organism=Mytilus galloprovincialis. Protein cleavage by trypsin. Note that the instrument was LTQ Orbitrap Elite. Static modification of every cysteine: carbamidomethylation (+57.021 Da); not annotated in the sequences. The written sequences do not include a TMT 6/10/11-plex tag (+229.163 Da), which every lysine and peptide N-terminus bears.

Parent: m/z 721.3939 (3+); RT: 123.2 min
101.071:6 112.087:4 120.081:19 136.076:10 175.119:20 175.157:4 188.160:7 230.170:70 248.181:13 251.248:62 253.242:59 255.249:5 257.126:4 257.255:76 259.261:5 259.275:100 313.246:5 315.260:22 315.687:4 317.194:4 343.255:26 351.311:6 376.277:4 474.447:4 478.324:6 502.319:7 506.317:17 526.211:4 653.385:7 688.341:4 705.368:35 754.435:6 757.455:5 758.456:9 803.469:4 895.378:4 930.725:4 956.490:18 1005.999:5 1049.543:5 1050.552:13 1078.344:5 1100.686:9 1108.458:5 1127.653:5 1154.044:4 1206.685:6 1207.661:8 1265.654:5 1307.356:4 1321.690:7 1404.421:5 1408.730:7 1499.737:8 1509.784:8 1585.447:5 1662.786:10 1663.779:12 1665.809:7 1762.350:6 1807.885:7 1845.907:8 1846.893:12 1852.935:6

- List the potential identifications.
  {"LYFTSDGSKPSAFQR": "almost certain, 99%"}

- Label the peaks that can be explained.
  imm Q (101.07); imm R-NH3 (112.09); imm F (120.08); imm Y (136.08); y1 (175.12); intact tag (230.17); a1 (315.26); b1 (343.26); a2 (478.32); internal GSK (502.32); b2 (506.32); b3 (653.39); y6-NH3 (688.34); y6 (705.37); b4 (754.44); b6 (956.49); y9 (1206.69); y10 (1321.69); y11 (1408.73); y12 (1509.78)